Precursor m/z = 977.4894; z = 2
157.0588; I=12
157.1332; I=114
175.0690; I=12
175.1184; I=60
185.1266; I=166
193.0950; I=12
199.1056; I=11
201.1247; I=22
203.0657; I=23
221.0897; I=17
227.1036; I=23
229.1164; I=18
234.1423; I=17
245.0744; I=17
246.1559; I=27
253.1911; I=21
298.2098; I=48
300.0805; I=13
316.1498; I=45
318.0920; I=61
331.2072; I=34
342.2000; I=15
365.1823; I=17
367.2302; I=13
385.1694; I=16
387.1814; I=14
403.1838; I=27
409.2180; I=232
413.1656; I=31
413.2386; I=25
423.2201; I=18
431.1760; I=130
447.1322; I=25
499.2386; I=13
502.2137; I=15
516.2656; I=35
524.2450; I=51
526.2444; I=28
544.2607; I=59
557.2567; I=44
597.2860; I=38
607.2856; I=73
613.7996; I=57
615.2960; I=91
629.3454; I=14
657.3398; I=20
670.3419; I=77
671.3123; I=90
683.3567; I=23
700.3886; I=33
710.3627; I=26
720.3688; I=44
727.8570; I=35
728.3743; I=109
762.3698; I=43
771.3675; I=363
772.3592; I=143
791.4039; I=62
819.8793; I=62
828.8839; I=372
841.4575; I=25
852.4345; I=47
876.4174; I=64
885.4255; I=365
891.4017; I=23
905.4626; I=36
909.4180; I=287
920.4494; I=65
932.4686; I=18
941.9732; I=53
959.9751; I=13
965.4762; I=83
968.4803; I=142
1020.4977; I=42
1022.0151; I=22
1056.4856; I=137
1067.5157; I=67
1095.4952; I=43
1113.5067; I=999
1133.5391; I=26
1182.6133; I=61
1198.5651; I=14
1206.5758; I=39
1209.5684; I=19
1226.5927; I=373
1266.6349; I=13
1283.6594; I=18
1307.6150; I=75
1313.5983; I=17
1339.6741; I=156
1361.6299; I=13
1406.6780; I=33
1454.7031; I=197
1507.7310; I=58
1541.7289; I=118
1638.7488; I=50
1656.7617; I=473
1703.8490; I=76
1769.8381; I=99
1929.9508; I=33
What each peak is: 175.1184 -> y1, 246.1559 -> y2, 409.2180 -> y3, 524.2450 -> y4, 671.3123 -> y5, 772.3592 -> y6, 909.4180 -> y7, 1056.4856 -> y8, 1113.5067 -> y9, 557.2567 -> y9 2+, 1226.5927 -> y10, 613.7996 -> y10 2+, 1339.6741 -> y11, 670.3419 -> y11 2+, 1454.7031 -> y12, 727.8570 -> y12 2+, 1541.7289 -> y13, 771.3675 -> y13 2+, 1656.7617 -> y14, 828.8839 -> y14 2+, 1769.8381 -> y15, 885.4255 -> y15 2+, 941.9732 -> y16 2+, 185.1266 -> b2, 298.2098 -> b3, 413.2386 -> b4, 615.2960 -> b6, 728.3743 -> b7, 841.4575 -> b8, 1182.6133 -> b11, 1283.6594 -> b12, 891.4017 -> y7-H2O, 1095.4952 -> y9-H2O, 1209.5684 -> y10-NH3, 762.3698 -> y13-H2O 2+, 1638.7488 -> y14-H2O, 819.8793 -> y14-H2O 2+, 876.4174 -> y15-H2O 2+, 597.2860 -> b6-H2O, 710.3627 -> b7-H2O, 1266.6349 -> b12-NH3, 157.1332 -> a2, 700.3886 -> a7, 968.4803 -> precursor-H2O 2+, 175.0690 -> N(deam)S-CO internal, 201.1247 -> LN(deam)-CO internal, 203.0657 -> N(deam)S internal, 229.1164 -> LN(deam) internal, 300.0805 -> N(deam)SD-H2O internal, 316.1498 -> LN(deam)S internal, 318.0920 -> N(deam)SD internal, 342.2000 -> LLN(deam) internal, 431.1760 -> LN(deam)SD internal
Ranking: {"ALLN(deam)SDLIGFHTFDYAR": 0.99}
Elemental formula: C90H132N22O27 | Calculated monoisotopic mass: 1952.9632 Da | Precursor error: +0.5 ppm

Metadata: Source organism: Arabidopsis thaliana. Digested with trypsin.